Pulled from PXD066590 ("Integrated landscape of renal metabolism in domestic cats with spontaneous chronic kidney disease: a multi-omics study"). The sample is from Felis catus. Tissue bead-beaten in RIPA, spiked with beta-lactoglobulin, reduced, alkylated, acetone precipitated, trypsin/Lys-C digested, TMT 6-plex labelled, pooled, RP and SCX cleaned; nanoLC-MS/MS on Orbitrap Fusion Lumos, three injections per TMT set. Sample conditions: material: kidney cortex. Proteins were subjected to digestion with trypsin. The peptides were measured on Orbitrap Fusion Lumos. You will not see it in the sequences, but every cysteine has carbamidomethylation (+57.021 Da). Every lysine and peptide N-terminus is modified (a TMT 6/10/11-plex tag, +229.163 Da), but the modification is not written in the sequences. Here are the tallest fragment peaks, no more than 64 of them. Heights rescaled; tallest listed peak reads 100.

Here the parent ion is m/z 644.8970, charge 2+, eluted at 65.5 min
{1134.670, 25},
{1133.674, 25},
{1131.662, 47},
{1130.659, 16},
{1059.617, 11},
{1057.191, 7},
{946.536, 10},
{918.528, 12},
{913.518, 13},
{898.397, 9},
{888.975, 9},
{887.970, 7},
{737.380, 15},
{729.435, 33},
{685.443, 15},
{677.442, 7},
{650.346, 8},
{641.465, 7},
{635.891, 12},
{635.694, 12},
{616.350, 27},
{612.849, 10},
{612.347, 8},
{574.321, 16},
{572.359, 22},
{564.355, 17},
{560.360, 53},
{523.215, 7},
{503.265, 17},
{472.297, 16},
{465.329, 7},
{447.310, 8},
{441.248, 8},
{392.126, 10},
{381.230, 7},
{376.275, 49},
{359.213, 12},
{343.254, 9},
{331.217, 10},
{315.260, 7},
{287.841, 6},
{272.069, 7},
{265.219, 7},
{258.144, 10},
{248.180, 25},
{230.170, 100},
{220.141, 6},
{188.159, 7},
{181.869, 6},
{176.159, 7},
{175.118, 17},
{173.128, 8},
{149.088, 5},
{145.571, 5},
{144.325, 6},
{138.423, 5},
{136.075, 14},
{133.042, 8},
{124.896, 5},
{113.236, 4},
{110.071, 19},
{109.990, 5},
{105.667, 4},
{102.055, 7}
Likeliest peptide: EGSLLPSK
Posterior probability: 90%
PTMs: only the fixed ones | Elemental formula: C52[13C]8H103N11[15N]2O17 | Calculated mass: 1287.7804 Da | Matched intensity: 37% | Bond coverage: 5 of 7 | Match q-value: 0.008 | Source protein: FAM21/CAPZIP domain-containing protein (LOC101096765, A0ABI7WTT3) | Order not fixed by the main ion series: G2-S3, P6-S7
Peak labels: 230.170 (whole tag), 560.360 (y3), 376.275 (y1), 729.435 (b5), 616.350 (b4), 503.265 (b3), 913.518 (b7), 635.891 (parent-H2O++), 359.213 (b1), 331.217 (a1), 258.144 (internal GSL), 102.055 (immonium E)